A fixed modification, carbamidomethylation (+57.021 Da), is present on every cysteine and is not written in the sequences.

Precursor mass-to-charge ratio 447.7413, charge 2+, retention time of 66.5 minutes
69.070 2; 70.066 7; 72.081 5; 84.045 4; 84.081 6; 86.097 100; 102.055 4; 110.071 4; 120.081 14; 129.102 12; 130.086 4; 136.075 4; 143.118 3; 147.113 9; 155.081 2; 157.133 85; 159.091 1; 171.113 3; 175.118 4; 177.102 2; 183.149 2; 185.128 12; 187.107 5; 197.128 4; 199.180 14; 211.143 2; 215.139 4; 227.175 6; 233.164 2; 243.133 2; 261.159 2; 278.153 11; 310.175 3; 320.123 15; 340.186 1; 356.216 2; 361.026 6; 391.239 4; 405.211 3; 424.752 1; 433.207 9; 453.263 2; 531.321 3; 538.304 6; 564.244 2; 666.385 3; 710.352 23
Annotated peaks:
  84.081 K-NH3 immonium
  86.097 L/I immonium
  120.081 F immonium
  129.102 y1-H2O
  130.086 y1-NH3
  143.118 int. IG-CO
  147.113 y1
  157.133 a2
  171.113 int. IG
  185.128 b2
  233.164 int. FL-CO
  261.159 int. FL
  278.153 y2
  320.123 int. GDF
  391.239 y3
  433.207 int. IGDF
  538.304 y4
  710.352 y6
Call: AIGDFLMK - firm
Mods: none | Molecular formula: C41H67N9O11S | Error: -0.0 ppm | Explained intensity: 76% | Backbone bonds with an ion: 5 of 7 | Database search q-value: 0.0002 | From protein: Dipeptidyl peptidase 3 (100117644, A0A7M7H393) | Protein's organism: Nasonia vitripennis | Residues the ladder does not order: A1-I2, G3-D4

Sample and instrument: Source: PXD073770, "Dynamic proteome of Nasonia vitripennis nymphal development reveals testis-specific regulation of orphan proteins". Sample species: Nasonia vitripennis. enzyme=trypsin. Tandem mass spectra were obtained on Q Exactive HF.